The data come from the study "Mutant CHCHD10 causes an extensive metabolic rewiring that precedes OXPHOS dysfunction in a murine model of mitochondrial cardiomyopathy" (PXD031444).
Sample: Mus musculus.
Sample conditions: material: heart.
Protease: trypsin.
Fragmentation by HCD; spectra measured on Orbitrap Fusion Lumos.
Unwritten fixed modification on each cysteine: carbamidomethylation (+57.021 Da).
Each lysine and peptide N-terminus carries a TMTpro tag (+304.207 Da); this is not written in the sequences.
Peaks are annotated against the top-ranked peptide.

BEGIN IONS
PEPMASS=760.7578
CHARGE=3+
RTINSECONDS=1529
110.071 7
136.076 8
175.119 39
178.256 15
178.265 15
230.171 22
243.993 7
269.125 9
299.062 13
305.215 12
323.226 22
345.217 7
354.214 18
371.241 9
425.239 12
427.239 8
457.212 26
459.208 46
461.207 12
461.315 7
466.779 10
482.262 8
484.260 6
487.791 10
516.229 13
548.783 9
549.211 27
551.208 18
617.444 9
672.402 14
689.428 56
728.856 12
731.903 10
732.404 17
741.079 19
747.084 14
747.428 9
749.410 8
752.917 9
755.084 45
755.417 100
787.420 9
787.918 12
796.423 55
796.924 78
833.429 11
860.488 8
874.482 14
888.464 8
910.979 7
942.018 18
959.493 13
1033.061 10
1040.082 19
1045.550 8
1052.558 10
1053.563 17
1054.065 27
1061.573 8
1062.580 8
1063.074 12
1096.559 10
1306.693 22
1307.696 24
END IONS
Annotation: y1 175.119, y3 371.241, y7 888.464, y8 959.493, y9 1096.559, y9(2+) 548.783, y11 1306.693, y12(2+) 731.903, y13(2+) 796.423, b1 461.315, b3 689.428, b3(2+) 345.217, b5(2+) 487.791, y3-NH3 354.214, y13-H2O(2+) 787.420, y13-NH3(2+) 787.918, b3-NH3 672.402, b10-NH3(2+) 752.917, precursor-NH3(3+) 755.084, immonium H 110.071, immonium Y 136.076, intact tag 305.215, y12(2+) 13C 732.404, precursor-NH3(3+) 13C 755.417, y13(2+) 13C 796.924, y11 13C 1307.696
Candidate: RLDERPIHAEPQYPVR (very strong, 99%)
Mods: only the fixed ones; Molecular formula: C95[13C]7H163N29[15N]2O28; Calculated monoisotopic mass: 2279.2459 Da; Matched intensity: 53%; Bonds covered: 9 of 15; Organism: Mus musculus; Order not fixed by the main ion series: L2-D3, P6-I7, E10-Y13, P14-V15